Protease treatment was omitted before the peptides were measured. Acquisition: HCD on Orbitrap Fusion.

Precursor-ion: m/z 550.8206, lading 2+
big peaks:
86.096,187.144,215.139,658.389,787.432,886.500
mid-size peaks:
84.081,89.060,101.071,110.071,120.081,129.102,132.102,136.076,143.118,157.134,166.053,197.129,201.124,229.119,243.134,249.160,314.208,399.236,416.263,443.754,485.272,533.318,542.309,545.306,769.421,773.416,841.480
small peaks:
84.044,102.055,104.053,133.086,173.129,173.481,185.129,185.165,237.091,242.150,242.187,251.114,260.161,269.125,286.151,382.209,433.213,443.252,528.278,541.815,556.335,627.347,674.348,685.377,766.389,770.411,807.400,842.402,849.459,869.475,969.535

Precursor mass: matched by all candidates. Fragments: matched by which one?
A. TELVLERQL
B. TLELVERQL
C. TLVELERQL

C fits best.

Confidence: 99%
Peaks accounted for: 132.102 y1, 260.161 y2, 416.263 y3, 545.306 y4, 658.389 y5, 787.432 y6, 886.500 y7, 443.754 y7++, 215.139 b2, 314.208 b3, 443.252 b4, 556.335 b5, 685.377 b6, 841.480 b7, 969.535 b8, 485.272 b8++, 242.150 y2-H2O, 243.134 y2-NH3, 399.236 y3-NH3, 528.278 y4-NH3, 769.421 y6-H2O, 770.411 y6-NH3, 869.475 y7-NH3, 197.129 b2-H2O, 187.144 a2, 541.815 parent-H2O++, 542.309 parent-NH3++, 201.124 int(VE-CO), 229.119 int(VE), 286.151 int(ER), 84.044 Imm-E-H2O, 86.096 Imm-L/I, 101.071 Imm-Q, 102.055 Imm-E